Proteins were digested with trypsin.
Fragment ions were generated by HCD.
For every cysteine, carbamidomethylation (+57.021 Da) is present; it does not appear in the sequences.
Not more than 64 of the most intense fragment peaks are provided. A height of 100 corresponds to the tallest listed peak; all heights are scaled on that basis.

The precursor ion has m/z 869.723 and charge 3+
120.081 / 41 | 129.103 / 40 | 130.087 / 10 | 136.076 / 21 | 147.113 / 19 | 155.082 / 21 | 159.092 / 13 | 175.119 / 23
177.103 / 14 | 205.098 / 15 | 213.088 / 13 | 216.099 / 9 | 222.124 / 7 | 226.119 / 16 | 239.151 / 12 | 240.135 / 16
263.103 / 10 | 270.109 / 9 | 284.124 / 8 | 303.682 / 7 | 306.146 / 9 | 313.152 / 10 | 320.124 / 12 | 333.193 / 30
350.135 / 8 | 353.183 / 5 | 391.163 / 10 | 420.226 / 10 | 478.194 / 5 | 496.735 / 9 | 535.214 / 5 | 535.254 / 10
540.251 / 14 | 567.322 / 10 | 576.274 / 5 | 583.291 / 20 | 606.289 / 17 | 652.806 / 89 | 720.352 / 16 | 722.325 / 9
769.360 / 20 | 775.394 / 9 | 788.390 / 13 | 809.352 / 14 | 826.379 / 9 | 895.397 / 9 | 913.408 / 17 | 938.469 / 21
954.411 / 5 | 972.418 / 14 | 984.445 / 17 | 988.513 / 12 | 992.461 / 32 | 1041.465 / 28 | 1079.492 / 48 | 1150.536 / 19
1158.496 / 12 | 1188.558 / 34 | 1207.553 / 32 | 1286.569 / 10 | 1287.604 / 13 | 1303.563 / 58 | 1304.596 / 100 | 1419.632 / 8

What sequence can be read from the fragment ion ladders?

The precursor appears at m/z 869.723 with charge 3+; its neutral mass is 2606.147 Da.

y-ion series, C-terminus onward, starting at 19.018 (water plus a proton):
y1 147.113: +128.095 = K
y2 333.193: +186.080 = W
y4 583.291: +250.098 = maybe S + Y; order not shown
y5 720.352: +137.061 = H
y? 992.461: +272.109 = an unassigned stretch
y? 1079.492: +87.031 = S
y? 1150.536: +71.044 = A
y? 1207.553: +57.017 = G
y? 1304.596: +97.043 = P
y? 1419.632: +115.036 = D
Delta (MH+ - last y): 1187.52 = an unassigned stretch

Reading from the N-terminal end, the b series starts at a proton (1.007):
b? 420.226: +419.219 = an unassigned stretch
b? 535.254: +115.028 = D
b? 606.289: +71.035 = A
b? 769.360: +163.071 = Y
b? 826.379: +57.019 = G
b? 913.408: +87.029 = S
b? 984.445: +71.037 = A
b? 1041.465: +57.020 = G
b? 1303.563: +262.098 = maybe D + F, or M + M; order not shown

Between the cleavages of b 1041.465 and y 1419.632, by the precursor mass: 147.06 = F

That gives {419.219}DAYGSAGFDPGAS{272.109}H{250.098}WK; these steps do not settle the rest.

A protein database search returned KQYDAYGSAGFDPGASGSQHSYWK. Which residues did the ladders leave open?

KQY weighs 419.217, for the gap of 419.219.
GSQ weighs 272.112, for the gap of 272.109.
SY weighs 250.095, for the gap of 250.098.
Peptide mass: 2606.146 Da (calculated).

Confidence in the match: 0.99
Peak annotations: 1304.596 y12, 652.806 y12 2+, 1303.563 b12, 1079.492 y9, 120.081 imm(F), 129.103 y1-H2O, 1207.553 y11, 992.461 y8, 333.193 y2, 1041.465 b10, 136.076 imm(Y), 155.082 int. PG, 769.360 b6, 583.291 y4, 147.113 y1, 1150.536 y10, 984.445 b9, 913.408 b8, 606.289 b5, 240.135 b2-NH3, 226.119 int. PGA, 720.352 y5, 205.098 int. GF, 177.103 int. GF-CO, 809.352 b7-NH3, 540.251 y9 2+, 159.092 imm(W), 213.088 int. DP, 320.124 int. GFD, 239.151 b2-H2O, 313.152 int. PGAS, 130.087 y1-NH3, 420.226 b3, 263.103 int. FD, 535.254 b4, 391.163 int. AGFD, 826.379 b7, 895.397 b8-H2O, 270.109 int. DPG, 496.735 y8 2+, 216.099 int. SQ, 1419.632 y13, 350.135 int. YDA, 478.194 int. QYDA